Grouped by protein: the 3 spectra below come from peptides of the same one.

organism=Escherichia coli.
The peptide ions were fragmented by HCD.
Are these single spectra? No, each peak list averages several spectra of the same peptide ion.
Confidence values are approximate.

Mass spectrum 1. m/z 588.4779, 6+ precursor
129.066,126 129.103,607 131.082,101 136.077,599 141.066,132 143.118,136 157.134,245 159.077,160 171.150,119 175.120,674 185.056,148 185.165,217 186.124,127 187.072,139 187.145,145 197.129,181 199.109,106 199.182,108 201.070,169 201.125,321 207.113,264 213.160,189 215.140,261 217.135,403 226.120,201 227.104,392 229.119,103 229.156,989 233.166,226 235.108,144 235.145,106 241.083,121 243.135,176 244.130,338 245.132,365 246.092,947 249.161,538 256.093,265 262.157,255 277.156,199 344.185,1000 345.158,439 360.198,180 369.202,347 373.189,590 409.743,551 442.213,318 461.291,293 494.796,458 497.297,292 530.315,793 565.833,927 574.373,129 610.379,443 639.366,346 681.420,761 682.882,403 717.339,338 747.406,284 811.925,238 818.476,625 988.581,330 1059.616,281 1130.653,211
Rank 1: MNVPFQLADSALDKLFLEESFAAGLHALKGHR [99%]
Annotated peaks:
- y1 +R, 175.120
- y3 +GH, 369.202
- y4 +K, 497.297
- y5 +L, 610.379
- y6 +A, 681.420
- y7 +H, 818.476
- y7^2+, 409.743
- y9 +GL, 988.581
- y9^2+, 494.796
- y10 +A, 1059.616
- y10^2+, 530.315
- y11 +A, 1130.653
- y11^2+, 565.833
- y12^2+ +F, 639.366
- y13^2+ +S, 682.882
- y14^2+ +E, 747.406
- y15^2+ +E, 811.925
- b2 +MN, 246.092
- b3 +V, 345.158
- b4 +P, 442.213
- b6 +FQ, 717.339
- int. AG, 129.066
- int. SA-28, 131.082
- int. SA-18, 141.066
- int. SA, 159.077
- int. KG, 186.124
- int. AD, 187.072
- int. VP, 197.129
- int. LD-28, 201.125
- int. SF-28, 207.113
- int. LE-28, 215.140
- int. PF-28, 217.135
- int. LD, 229.119
- int. SF, 235.108
- int. LE, 243.135
- int. DK, 244.130
- int. PF, 245.132
- int. PFQ, 373.189

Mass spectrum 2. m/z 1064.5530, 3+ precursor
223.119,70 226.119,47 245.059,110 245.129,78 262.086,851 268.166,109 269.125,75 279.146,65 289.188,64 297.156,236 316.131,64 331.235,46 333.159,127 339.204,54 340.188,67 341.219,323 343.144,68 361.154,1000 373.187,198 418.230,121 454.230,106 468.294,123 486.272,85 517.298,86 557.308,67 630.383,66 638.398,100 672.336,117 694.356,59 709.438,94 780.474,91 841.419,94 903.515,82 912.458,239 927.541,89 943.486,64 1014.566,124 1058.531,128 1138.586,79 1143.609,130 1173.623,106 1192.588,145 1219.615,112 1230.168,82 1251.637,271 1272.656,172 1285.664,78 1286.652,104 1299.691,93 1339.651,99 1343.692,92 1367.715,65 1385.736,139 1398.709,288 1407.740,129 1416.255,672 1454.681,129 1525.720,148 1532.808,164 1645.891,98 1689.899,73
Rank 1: M(ox)NVPFQLADSALDKLFLEESFAAGLHALK [99%]
Annotated peaks:
- y3 +ALK, 331.235
- y4 +H, 468.294
- y6 +GL, 638.398
- y7 +A, 709.438
- y8 +A, 780.474
- y9 +F, 927.541
- y10 +S, 1014.566
- y11 +E, 1143.609
- y12 +E, 1272.656
- y13 +L, 1385.736
- y14 +F, 1532.808
- y15 +L, 1645.891
- y22^2+, 1173.623
- y23^2+ +L, 1230.168
- y25^2+ +FQ, 1367.715
- y26^2+ +P, 1416.255
- b2 +M(ox)N, 262.086
- b3 +V, 361.154
- y26-17^2+, 1407.740
- b2-17, 245.059
- b3-64, 297.156
- b3-18, 343.144
- a3, 333.159
- int. PF, 245.129
- int. PFQ, 373.187
- int. PFQL, 486.272
- int. PFQLA, 557.308
- int. PFQLAD, 672.336

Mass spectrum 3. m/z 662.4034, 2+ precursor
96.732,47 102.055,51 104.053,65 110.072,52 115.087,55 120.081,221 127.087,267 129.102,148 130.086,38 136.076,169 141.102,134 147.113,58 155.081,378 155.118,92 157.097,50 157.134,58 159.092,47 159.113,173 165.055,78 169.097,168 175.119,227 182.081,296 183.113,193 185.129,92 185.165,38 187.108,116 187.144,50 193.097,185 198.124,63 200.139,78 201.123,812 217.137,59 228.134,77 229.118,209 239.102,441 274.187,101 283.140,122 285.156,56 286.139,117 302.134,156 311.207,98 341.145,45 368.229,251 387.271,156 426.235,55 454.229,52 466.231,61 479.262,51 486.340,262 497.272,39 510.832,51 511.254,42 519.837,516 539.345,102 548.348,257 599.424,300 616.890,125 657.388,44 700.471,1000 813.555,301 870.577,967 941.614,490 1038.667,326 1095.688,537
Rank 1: N(deam)IGPAGLTIVIVR [99%]
Annotated peaks:
- y1 +R, 175.119
- y2 +V, 274.187
- y3 +I, 387.271
- y4 +V, 486.340
- y5 +I, 599.424
- y6 +T, 700.471
- y7 +L, 813.555
- y8 +G, 870.577
- y9 +A, 941.614
- y10 +P, 1038.667
- y10^2+, 519.837
- y11 +G, 1095.688
- y11^2+, 548.348
- b2 +N(deam)I, 229.118
- b3 +G, 286.139
- b5 +PA, 454.229
- b6 +G, 511.254
- y10-18^2+, 510.832
- y11-18^2+, 539.345
- a2, 201.123
- a5, 426.235
- int. GP-28, 127.087
- int. PA-28, 141.102
- int. GP, 155.081
- int. PA, 169.097
- int. GPAG, 283.140

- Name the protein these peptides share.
  Phosphoserine aminotransferase (serC, P23721).

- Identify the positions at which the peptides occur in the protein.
  NIGPAGLTIVIVR (199-211), MNVPFQLADSALDKLFLEESFAAGLHALK (298-326), MNVPFQLADSALDKLFLEESFAAGLHALKGHR (298-329).

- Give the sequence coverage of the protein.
  Coverage = 45/362 residues = 12%.